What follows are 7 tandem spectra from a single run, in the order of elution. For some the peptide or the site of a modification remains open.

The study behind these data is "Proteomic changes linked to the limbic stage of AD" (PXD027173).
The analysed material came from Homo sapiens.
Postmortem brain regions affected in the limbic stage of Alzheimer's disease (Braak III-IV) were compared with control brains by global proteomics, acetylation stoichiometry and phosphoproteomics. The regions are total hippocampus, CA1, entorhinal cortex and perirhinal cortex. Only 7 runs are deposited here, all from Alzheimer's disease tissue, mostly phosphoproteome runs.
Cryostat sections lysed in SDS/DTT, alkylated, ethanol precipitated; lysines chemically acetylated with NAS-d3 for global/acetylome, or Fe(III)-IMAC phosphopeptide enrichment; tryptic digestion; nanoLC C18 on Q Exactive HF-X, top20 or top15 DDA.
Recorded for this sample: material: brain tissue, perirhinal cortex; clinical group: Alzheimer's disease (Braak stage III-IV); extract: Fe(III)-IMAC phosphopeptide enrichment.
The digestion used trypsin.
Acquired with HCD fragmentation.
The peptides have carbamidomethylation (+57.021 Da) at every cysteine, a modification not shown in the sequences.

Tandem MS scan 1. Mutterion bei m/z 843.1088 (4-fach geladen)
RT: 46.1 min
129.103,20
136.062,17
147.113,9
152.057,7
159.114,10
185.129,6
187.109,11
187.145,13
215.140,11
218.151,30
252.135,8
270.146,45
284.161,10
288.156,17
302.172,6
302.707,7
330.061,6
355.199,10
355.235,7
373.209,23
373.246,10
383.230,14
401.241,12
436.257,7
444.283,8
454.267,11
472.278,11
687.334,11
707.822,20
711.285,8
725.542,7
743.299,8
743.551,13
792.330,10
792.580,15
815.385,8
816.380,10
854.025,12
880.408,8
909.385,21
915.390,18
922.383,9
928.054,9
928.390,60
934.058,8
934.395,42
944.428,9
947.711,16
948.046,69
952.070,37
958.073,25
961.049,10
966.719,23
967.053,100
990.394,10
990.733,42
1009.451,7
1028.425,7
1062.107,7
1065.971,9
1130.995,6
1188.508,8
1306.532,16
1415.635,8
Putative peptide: VSTLAGPS[Phospho]SDDENEEESKPEKEDEPQEDAK (tentative) or VSTLAGPSS[Phospho]DDENEEESKPEKEDEPQEDAK (tentative)
Labelled peaks, taking the likeliest candidate:
147.113  y1
218.151  y2
687.334  y6
816.380  y7
707.822  y12²⁺
815.385  y14²⁺
944.428  y16²⁺
1065.971  y18²⁺
947.711  y24³⁺
966.719  y25³⁺
990.394  y26³⁺
187.109  b2
288.156  b3
401.241  b4
472.278  b5
129.103  y1-H2O
270.146  b3-H2O
383.230  b4-H2O
454.267  b5-H2O
159.114  a2
373.246  a4
444.283  a5
284.161  internal-STL-H2O
302.172  internal-STL
355.199  internal-KPE
373.209  internal-STLA

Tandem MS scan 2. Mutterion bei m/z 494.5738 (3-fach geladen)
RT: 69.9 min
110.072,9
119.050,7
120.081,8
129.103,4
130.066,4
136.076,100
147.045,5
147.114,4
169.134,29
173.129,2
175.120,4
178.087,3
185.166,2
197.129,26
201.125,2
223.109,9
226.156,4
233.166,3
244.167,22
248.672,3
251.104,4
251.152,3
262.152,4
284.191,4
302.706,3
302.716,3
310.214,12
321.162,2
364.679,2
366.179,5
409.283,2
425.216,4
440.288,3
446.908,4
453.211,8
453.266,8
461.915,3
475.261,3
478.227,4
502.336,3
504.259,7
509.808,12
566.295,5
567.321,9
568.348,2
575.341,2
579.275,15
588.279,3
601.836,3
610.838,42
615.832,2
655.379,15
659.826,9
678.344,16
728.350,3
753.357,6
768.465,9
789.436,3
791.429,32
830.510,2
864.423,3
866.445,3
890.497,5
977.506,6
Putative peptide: YSDLHISQT[Phospho]LPK (good) or YSDLHIS[Phospho]QTLPK (speculative)
Labelled peaks, taking the likeliest candidate:
147.114  y1
244.167  y2
753.357  y6
866.445  y7
659.826  y11²⁺
251.104  b2
129.103  y1-H2O
226.156  y2-H2O
440.288  y4-H3PO4
568.348  y5-H3PO4
655.379  y6-H3PO4
768.465  y7-H3PO4
425.216  y7-NH3²⁺
453.266  y8-H3PO4²⁺
509.808  y9-H3PO4²⁺
567.321  y10-H3PO4²⁺
610.838  y11-H3PO4²⁺
223.109  a2
461.915  precursor-H3PO4³⁺
173.129  internal-IS-CO
201.125  internal-IS
251.152  internal-LH
366.179  internal-DLH
453.211  internal-SDLH
110.072  immonium H
136.076  immonium Y

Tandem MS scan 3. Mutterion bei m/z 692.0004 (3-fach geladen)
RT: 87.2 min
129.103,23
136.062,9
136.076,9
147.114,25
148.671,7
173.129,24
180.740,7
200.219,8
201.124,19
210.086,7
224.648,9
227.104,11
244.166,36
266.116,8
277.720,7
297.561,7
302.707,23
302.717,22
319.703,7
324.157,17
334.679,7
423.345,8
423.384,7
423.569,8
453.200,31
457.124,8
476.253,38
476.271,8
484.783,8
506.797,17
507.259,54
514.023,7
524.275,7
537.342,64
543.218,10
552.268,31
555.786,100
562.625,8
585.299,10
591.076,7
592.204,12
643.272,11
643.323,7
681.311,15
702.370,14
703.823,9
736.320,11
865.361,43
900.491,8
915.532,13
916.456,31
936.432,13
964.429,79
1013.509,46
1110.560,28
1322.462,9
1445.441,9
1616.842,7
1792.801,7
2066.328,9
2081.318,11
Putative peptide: EGPEPPEEVPPPTT[Phospho]PPVPK (fair) or EGPEPPEEVPPPT[Phospho]TPPVPK (speculative)
Labelled peaks, taking the likeliest candidate:
147.114  y1
244.166  y2
537.342  y5
916.456  y8
1013.509  y9
507.259  y9²⁺
1110.560  y10
555.786  y10²⁺
736.320  b7
865.361  b8
964.429  b9
129.103  y1-H2O
915.532  y9-H3PO4
506.797  y10-H3PO4²⁺
266.116  b3-H2O
936.432  a9
227.104  internal-PE
324.157  internal-PEP
453.200  internal-EPPE
552.268  internal-PPEEV

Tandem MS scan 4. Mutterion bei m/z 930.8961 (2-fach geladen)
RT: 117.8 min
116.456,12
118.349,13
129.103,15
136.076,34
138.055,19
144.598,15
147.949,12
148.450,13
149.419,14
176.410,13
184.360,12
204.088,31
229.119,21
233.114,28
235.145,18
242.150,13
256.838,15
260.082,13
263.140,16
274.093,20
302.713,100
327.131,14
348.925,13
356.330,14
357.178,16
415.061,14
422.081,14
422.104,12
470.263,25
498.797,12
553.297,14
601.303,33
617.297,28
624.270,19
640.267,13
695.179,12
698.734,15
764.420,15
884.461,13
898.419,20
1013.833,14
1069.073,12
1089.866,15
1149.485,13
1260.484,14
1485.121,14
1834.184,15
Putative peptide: ILDQMPATPSS[Phospho]PM[Oxidation]YVD (speculative) or ILDQMPAT[Phospho]PSSPM[Oxidation]YVD (speculative) or ILDQMPATPS[Phospho]SPM[Oxidation]YVD (speculative)
Labelled peaks, taking the likeliest candidate:
233.114  y2
640.267  y5
1260.484  y11
470.263  b4
601.303  b5
136.076  immonium Y

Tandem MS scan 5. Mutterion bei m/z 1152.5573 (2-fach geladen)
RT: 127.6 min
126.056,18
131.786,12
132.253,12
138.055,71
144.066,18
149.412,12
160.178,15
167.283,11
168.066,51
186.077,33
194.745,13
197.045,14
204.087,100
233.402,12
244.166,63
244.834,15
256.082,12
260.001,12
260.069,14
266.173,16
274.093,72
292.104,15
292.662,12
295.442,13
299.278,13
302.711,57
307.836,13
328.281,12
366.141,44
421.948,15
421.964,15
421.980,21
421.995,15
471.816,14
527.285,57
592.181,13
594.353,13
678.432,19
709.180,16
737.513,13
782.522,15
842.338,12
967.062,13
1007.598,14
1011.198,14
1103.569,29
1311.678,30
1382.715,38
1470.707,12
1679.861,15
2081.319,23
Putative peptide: LS[Phospho]SGEGPTLANVSELELPADPK (speculative) or LSS[Phospho]GEGPTLANVSELELPADPK (speculative) or LSSGEGPT[Phospho]LANVSELELPADPK (speculative)
Labelled peaks, taking the likeliest candidate:
244.166  y2
527.285  y5
1311.678  y12
1382.715  y13
1679.861  b17-H3PO4
1103.569  precursor-H3PO4²⁺

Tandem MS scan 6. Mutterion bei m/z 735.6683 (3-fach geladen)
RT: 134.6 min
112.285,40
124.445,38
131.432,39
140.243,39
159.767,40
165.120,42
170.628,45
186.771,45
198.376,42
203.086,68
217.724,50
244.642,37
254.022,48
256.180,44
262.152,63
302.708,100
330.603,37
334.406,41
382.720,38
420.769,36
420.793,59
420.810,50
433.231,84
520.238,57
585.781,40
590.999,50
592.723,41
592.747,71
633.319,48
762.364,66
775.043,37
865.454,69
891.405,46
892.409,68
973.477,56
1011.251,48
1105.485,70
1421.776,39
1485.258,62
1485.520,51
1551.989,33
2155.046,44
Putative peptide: AMSIASILTNT[Phospho]MEELEESR (tentative) or AMSIAS[Phospho]ILTNTMEELEESR (speculative) or AMS[Phospho]IASILTNTMEELEESR (speculative) or AMSIASILT[Phospho]NTMEELEESR (speculative)
Labelled peaks, taking the likeliest candidate:
262.152  y2
520.238  y4
633.319  y5
762.364  y6
891.405  y7
203.086  b2
1105.485  y9-H3PO4

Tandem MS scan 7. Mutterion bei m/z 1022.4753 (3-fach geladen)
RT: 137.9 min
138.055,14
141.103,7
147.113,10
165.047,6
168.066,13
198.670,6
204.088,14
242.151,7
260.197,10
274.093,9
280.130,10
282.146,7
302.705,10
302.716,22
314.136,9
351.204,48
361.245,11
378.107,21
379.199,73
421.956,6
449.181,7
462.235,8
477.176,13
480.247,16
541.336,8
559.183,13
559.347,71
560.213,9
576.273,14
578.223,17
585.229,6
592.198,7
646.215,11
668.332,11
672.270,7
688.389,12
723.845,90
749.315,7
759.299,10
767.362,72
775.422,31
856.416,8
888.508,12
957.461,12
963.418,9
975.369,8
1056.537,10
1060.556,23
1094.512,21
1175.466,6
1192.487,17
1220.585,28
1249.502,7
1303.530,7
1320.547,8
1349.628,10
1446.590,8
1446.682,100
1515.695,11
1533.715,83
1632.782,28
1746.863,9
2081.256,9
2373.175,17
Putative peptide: [Gln->pyro-Glu]-QVS[Phospho]VTNDGSQLGALVSPECGDLSEPTTLK (firm)
Labelled peaks:
147.113  y1
260.197  y2
361.245  y3
559.347  y5
688.389  y6
775.422  y7
888.508  y8
1060.556  y10
1220.585  y11
1349.628  y12
1446.682  y13
723.845  y13²⁺
1533.715  y14
767.362  y14²⁺
1632.782  y15
378.107  b3
477.176  b4
578.223  b5
1192.487  b11
1249.502  b12
1320.547  b13
541.336  y5-H2O
280.130  b3-H3PO4
379.199  b4-H3PO4
480.247  b5-H3PO4
560.213  b5-H2O
1094.512  b11-H3PO4
1175.466  b11-NH3
1303.530  b13-NH3
449.181  a4
242.151  internal-QL
314.136  internal-SPE
559.183  internal-PECGD
672.270  internal-PECGDL